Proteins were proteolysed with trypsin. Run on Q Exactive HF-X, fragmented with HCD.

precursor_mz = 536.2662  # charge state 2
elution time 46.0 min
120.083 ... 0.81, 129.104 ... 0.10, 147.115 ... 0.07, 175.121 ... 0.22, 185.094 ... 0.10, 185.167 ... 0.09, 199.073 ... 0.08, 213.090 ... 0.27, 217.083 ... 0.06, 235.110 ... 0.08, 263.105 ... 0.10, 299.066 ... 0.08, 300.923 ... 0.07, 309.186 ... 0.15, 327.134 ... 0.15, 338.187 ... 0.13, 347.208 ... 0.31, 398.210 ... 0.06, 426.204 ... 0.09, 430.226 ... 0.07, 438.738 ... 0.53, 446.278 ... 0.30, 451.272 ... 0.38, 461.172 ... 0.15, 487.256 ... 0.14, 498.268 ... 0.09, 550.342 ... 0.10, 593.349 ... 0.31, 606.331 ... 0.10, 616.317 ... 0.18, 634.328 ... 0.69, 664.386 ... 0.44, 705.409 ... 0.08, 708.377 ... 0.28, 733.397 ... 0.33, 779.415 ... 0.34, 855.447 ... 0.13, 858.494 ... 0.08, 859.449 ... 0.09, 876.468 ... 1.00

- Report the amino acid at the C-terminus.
  That is arginine (R).

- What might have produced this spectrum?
  ESFDFVTAR
Estimated probability: 99%

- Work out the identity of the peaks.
  120.083 (immonium F) | 175.121 (y1) | 199.073 (b2-H2O) | 217.083 (b2) | 347.208 (y3) | 446.278 (y4) | 461.172 (b4-H2O) | 593.349 (y5) | 708.377 (y6) | 855.447 (y7)
Probable second peptide in the scan: KAAESFVPDNVLYR [z=3] - 338.187 (y2) | 451.272 (y3) | 487.256 (b5) | 550.342 (y4) | 634.328 (b6) | 664.386 (y5) | 733.397 (b7) | 779.415 (y6) | 876.468 (y7)